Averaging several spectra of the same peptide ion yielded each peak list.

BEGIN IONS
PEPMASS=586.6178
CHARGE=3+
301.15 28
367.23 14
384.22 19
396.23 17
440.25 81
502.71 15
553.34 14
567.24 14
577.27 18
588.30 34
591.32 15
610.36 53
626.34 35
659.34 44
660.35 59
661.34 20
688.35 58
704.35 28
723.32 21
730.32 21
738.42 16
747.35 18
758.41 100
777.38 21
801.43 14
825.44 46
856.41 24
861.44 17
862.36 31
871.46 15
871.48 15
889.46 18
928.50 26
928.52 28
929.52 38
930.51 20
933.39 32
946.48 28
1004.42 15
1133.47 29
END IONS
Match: AAVAQALEAAGFDC(+57.02)AHR
Probability correct: 90%
Could also be: none
PTMs: carbamidomethylation on C14
Formula: C74H116N24O24S
Explained intensity: 18%
Fragment matches: y7 = 862.36 | y8 = 933.39 | y9 = 1004.42 | y9^2 = 502.71 | y10 = 1133.47 | y10^2 = 567.24 | y13^2 = 723.32 | b9 = 825.44

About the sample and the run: Sample organism: Zea mays. Fragmentation used: CID.